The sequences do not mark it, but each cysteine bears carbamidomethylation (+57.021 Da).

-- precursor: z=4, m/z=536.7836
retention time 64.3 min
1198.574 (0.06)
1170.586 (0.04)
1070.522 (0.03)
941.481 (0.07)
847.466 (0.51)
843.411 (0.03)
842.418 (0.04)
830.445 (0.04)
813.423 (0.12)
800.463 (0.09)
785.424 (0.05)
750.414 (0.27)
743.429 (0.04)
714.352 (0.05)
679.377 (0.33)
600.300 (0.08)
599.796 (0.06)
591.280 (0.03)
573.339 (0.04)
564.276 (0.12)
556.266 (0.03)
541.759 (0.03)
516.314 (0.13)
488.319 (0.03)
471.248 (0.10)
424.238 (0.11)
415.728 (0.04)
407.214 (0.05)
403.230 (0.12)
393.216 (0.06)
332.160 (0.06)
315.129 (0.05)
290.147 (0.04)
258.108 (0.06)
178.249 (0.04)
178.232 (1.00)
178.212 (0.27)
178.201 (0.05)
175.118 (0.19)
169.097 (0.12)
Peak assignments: 847.466 y(7); 679.377 y(5); 750.414 y(6); 175.118 y(1); 516.314 y(4); 564.276 b(10)^2; 403.230 y(3); 169.097 internal-PA; 813.423 b(7); 424.238 y(7)^2; 471.248 b(8)^2; 600.300 b(11)^2 isotope; 941.481 b(8); 1198.574 b(11); 599.796 b(11)^2; 258.108 internal-QE; 332.160 internal-PAY; 714.352 b(6); 407.214 b(7)^2; 785.424 a(7); 315.129 internal-QEG; 830.445 y(7)-NH3; 1170.586 a(11); 415.728 y(7)-NH3^2; 290.147 y(2); 591.280 b(11)-NH3^2; 1070.522 b(9)
Likeliest peptide: RKADENVQEGAVPAYLLDR
Assignment confidence: almost certain, 99%
Also possible: none
Modified residues: none
Formula: C92H150N28O31
Mass error: +1.5 ppm
Bonds covered: 13 of 18
Order taken from the database: R1-N6

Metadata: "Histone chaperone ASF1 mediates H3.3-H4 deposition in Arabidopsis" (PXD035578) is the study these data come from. The sample derives from Arabidopsis thaliana. Sample conditions: strain: Col-0; method: IP-MS, 140 min gradient, Orbitrap. The peptides result from digestion with trypsin. Fragment ions were generated by HCD.